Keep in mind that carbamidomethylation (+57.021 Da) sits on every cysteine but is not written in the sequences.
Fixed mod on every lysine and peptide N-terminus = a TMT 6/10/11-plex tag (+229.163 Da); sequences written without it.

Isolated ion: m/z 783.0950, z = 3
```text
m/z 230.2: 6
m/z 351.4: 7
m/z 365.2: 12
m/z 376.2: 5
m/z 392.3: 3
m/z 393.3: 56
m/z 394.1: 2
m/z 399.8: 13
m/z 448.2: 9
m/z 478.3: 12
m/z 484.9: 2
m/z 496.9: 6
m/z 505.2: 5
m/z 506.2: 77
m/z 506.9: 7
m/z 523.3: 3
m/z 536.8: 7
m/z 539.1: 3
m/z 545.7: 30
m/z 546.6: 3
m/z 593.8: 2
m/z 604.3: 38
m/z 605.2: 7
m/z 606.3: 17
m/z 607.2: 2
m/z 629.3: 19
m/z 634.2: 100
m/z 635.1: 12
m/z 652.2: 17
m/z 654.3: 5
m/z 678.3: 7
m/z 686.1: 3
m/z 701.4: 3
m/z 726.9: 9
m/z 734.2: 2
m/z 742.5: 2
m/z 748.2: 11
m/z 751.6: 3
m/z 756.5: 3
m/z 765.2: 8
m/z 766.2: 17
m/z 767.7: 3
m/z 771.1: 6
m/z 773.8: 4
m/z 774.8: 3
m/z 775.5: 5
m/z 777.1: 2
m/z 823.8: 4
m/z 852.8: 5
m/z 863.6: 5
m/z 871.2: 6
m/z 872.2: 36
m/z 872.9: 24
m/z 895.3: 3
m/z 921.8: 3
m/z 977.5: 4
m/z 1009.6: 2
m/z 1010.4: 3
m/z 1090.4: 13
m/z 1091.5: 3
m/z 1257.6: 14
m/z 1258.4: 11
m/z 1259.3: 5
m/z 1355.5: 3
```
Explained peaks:
| m/z | ion |
|---|---|
| 376.2 | y1 |
| 505.2 | y2 |
| 606.3 | y3 |
| 734.2 | y5 |
| 1090.4 | y9 |
| 545.7 | y9(2+) |
| 1355.5 | y12 |
| 726.9 | y13(2+) |
| 823.8 | y15(2+) |
| 872.2 | y16(2+) |
| 604.3 | b3 |
| 701.4 | b4 |
| 399.8 | b5(2+) |
| 895.3 | b6 |
| 593.8 | b9(2+) |
| 1257.6 | b10 |
| 629.3 | b10(2+) |
| 871.2 | b16(2+) |
| 921.8 | b17(2+) |
| 766.2 | y14-18(2+) |
| 977.5 | b18-18(2+) |
| 448.2 | a2 |
| 605.2 | b3 isotope |
| 607.2 | y3 isotope |
| 1091.5 | y9 isotope |
| 1258.4 | b10 isotope |
Match: VFQPPPPPPAPSGDGATEK (very high)
Modified residues: only the fixed ones
Monoisotopic mass: 2346.2625 Da
Mass error: +0.3 ppm
Explained intensity: 39%
Bonds covered: 11 of 18
From protein: Neurabin-2 (Ppp1r9b, Q6R891)
Residues: 250-268
Taxon: Mus musculus
Observed mass: 2346.263 Da

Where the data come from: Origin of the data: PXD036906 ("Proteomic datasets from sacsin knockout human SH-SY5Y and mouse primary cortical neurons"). The origin of the sample is Mus musculus. Enzyme: trypsin. The technique used to fragment the peptides was CID. MS2 resolution: low (0.5 m/z tolerance).